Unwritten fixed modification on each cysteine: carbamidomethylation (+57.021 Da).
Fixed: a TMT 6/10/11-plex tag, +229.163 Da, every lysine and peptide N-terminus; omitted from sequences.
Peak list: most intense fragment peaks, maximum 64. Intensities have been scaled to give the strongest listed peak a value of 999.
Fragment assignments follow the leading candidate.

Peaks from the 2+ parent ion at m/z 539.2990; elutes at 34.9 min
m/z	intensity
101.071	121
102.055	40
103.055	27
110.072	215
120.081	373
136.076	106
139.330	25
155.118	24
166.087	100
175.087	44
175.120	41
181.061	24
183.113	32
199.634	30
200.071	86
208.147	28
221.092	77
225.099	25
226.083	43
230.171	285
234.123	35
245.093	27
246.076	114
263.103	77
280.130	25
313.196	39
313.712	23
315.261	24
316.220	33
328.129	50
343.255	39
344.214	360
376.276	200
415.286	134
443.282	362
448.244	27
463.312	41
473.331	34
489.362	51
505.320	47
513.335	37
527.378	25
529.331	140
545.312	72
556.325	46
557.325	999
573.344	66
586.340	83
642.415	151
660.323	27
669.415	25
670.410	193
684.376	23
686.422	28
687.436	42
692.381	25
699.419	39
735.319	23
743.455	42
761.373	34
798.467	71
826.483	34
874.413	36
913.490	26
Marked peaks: 166.087 -> y1 +F | 280.130 -> y2 +N | 344.214 -> b1 +N | 443.282 -> b2 +V | 557.325 -> b3 +N | 670.410 -> b4 +I | 798.467 -> b5 +Q | 263.103 -> y2-17 | 316.220 -> a1 | 415.286 -> a2 | 529.331 -> a3 | 642.415 -> a4 | 101.071 -> immonium Q | 120.081 -> immonium F | 230.171 -> cleaved tag
Peptide: NVNIQNF
How sure: fairly confident
Alternatives: none close
PTMs: only the fixed ones
Elemental formula: C45[13C]4H77N12[15N]O14
Theoretical neutral mass: 1076.5817 Da
Precursor mass error: +1.6 ppm
Bonds covered: 6 of 6
Termini: one end was not made by the enzyme
Order not shown by the fragments: none

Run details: This sample is of Homo sapiens origin. Sample details: run type: fraction series; material: synovial tissue; mixed groups: rheumatoid arthritis pools and osteoarthritis pools; extract: high pH reversed-phase peptide fraction. Protein digestion was performed with trypsin. Fragment spectra were generated by HCD and measured on Q Exactive.